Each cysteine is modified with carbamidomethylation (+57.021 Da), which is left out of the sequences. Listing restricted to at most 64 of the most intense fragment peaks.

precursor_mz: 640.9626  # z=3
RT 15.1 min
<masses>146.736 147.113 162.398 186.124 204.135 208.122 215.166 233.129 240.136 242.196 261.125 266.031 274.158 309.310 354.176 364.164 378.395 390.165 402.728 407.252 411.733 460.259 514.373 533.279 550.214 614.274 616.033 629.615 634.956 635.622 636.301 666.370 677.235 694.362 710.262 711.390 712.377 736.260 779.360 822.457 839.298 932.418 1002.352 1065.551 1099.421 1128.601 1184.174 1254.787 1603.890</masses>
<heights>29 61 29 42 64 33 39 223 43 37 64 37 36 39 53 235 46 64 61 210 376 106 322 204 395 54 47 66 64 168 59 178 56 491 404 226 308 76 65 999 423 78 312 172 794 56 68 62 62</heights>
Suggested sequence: RIHTGEKPYECGECGK (very high, 99%)
Theoretical neutral mass: 1919.8618 Da
Mass error: +2.2 ppm
Matched intensity: 72%
Cleavages seen: 9 of 15
Observed mass: 1919.866 Da
Residues whose order the peaks leave open: R1-H3, T4-E6, C11-E13
Matched peaks:
147.113,y1
204.135,y2
364.164,y3
710.262,y6
839.298,y7
1099.421,y9
550.214,y9++
407.252,b3
694.362,b6
822.457,b7
411.733,b7++
460.259,b8++
779.360,b13++
186.124,y2-H2O
274.158,b5-H2O++
402.728,b7-H2O++
1065.551,b9-NH3
533.279,b9-NH3++
242.196,a2
666.370,a6
634.956,parent-H2O+++
233.129,internal PY-CO
261.125,internal PY
390.165,internal PYE
736.260,internal PYECGE

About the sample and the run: The sample was taken from Homo sapiens. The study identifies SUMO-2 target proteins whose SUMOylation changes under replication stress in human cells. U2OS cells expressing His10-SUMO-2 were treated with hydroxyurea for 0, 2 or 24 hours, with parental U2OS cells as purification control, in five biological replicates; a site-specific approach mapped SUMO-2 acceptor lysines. Recorded for this sample: strain: U2OS; treatment: hydroxyurea; time: 2 h; extract: His10-SUMO-2 conjugate purification (denaturing). Fragmentation mode: HCD.